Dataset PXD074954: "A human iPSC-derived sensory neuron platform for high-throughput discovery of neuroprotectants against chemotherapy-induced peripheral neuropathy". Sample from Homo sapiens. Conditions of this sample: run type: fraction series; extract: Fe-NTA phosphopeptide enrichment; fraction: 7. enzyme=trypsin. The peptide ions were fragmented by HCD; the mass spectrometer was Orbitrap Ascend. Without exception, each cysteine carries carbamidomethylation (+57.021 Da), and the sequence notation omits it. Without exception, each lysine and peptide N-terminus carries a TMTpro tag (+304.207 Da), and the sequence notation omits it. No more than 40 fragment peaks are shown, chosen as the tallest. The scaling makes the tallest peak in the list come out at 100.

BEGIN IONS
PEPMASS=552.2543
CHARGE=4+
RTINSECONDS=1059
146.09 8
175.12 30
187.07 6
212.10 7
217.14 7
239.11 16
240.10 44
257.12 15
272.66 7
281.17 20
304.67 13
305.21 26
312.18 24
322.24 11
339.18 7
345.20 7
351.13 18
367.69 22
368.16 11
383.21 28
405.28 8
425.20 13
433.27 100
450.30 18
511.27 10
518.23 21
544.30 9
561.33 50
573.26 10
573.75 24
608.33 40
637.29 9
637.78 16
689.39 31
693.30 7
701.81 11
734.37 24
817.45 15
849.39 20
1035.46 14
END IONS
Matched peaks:
175.12 y1 +R
312.18 y2 +H
383.21 y3 +A
511.27 y4 +Q
608.33 y5 +P
304.67 y5²⁺
433.27 b1 +Q
561.33 b2 +Q
689.39 b3 +Q
817.45 b4 +Q
339.18 y6-H3PO4²⁺
734.37 y7-H3PO4
367.69 y7-H3PO4²⁺
849.39 y8-H3PO4
425.20 y8-H3PO4²⁺
1035.46 y10-H3PO4
518.23 y10-H3PO4²⁺
544.30 b2-NH3
405.28 a1
187.07 internal GE
257.12 internal QQ
305.21 intact tag
Suggested sequence: QQQQQQGEDGS[Phospho]PQAHR (near certain)
Modifications: phosphorylation on S11 | Elemental formula: C79[13C]7H138N29[15N]2O35P | Mass error: -0.2 ppm | Explained intensity: 68% | Cleavages seen: 9 of 15 | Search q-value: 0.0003 | Protein match: Androgen receptor (AR, P10275) | Residues: 86-101 | Species: Homo sapiens